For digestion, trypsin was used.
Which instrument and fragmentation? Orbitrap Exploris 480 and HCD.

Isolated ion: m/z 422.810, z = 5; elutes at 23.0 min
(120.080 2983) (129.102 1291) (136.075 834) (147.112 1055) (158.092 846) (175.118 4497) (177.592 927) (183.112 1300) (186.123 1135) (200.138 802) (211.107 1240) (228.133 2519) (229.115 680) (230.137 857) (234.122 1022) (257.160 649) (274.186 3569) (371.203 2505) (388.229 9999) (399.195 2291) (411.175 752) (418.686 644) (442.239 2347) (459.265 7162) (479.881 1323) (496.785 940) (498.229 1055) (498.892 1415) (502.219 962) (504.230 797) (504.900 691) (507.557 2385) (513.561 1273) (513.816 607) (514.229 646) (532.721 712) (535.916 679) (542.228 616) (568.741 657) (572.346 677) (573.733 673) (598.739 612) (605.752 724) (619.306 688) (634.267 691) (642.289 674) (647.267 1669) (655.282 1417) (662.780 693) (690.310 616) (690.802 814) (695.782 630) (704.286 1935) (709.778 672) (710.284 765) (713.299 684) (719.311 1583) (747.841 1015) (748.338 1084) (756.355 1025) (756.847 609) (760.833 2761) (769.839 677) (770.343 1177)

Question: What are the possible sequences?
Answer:
#1 LNFSHGSHEYHAGTIANVR [0.99]

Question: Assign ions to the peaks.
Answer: 175.118 = y1, 274.186 = y2, 388.229 = y3, 459.265 = y4, 230.137 = y4²⁺, 572.346 = y5, 228.133 = b2, 655.282 = b11²⁺, 690.802 = b12²⁺, 719.311 = b13²⁺, 479.881 = b13³⁺, 769.839 = b14²⁺, 513.561 = b14³⁺, 158.092 = y1-NH3, 257.160 = y2-NH3, 371.203 = y3-NH3, 442.239 = y4-NH3, 211.107 = b2-NH3, 760.833 = b14-H2O²⁺, 200.138 = a2, 120.080 = immonium F, 136.075 = immonium Y, 770.343 = b14²⁺ M+1

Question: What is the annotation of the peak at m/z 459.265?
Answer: That peak, m/z 459.265, is y4: the last 4 residues (ANVR), charge 1+.